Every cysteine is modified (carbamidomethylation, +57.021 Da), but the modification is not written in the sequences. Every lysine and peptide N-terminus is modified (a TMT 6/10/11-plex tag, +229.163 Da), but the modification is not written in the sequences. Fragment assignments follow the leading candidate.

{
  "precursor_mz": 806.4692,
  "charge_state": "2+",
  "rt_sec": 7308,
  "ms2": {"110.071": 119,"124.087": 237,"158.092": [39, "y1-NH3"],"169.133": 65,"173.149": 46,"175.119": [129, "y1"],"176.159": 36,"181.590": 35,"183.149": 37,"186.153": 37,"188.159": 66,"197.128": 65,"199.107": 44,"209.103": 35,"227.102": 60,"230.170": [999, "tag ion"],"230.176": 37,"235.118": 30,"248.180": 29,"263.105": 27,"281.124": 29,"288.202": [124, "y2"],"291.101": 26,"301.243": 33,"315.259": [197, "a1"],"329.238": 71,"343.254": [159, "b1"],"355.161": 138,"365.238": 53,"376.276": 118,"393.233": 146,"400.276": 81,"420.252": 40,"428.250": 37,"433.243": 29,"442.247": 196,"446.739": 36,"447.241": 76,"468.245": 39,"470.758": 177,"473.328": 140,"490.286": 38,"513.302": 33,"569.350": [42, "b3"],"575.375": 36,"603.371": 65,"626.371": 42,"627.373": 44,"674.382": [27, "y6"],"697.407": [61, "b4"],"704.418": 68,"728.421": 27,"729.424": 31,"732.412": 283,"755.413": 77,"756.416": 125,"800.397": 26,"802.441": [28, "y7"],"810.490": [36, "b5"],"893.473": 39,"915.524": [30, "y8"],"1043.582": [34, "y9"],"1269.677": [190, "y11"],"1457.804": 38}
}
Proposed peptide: LPEQLQTGVELR
Confidence: confident
Mods: only the fixed ones
Theoretical neutral mass: 1610.9195 Da
Precursor mass error: +2.7 ppm
Bonds covered: 7 of 11
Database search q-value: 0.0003
Source protein: Anion exchange protein (SLC4A1, A0A8D1EPB8)
Precursor neutral mass: 1610.924 Da
Stretches of unproven order: P2-E3, T7-E10

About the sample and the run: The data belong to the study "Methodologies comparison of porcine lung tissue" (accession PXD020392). The sample comes from Sus scrofa domesticus. Sample details: material: lung tissue; tmt mix: control and hydrogen sulfide inhalation lung samples; fraction: fraction 4. Proteolysis: trypsin. Spectra from Orbitrap Fusion Lumos, fragmentation method HCD.